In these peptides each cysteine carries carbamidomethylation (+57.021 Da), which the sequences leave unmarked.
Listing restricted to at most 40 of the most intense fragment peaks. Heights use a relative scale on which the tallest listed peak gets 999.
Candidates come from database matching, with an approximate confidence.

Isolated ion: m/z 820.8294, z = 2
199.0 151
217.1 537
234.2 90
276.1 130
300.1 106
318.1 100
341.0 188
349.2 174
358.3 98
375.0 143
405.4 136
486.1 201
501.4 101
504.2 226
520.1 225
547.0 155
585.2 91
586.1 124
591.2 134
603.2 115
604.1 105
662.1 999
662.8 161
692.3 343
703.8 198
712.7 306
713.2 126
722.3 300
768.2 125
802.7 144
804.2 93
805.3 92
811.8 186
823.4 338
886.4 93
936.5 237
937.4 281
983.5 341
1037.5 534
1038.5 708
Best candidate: SETPDQCMTADETR, probability 99%
Explained intensity: 45%; Bond coverage: 9 of 13; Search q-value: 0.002; Termini: one end was not made by the enzyme; Stretches of unproven order: S1-E2, P4-Q6, T13-R14
Fragment ions: 662.1 is y11 2+ | 217.1 is b2 | 692.3 is y6 | 983.5 is y8 | 823.4 is y7 | 712.7 is y12 2+ | 520.1 is y4 | 811.8 is p-H2O 2+ | 199.0 is b2-H2O | 405.4 is y3 | 591.2 is y5 | 276.1 is y2 | 300.1 is b3-H2O | 318.1 is b3

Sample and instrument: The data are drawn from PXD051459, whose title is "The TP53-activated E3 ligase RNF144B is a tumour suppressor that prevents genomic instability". Sample: Mus musculus. Experimental condition: material: oncogene-expressing (E1A, HRas G12V) mouse embryonic fibroblasts; genotype: Rnf144b knockdown (shRNA); medium: DMEM with 10% FBS. Cleaved with trypsin. Fragmentation by HCD; spectra measured on Orbitrap Eclipse. Fragments were measured at unit resolution, so match them within 0.5 m/z.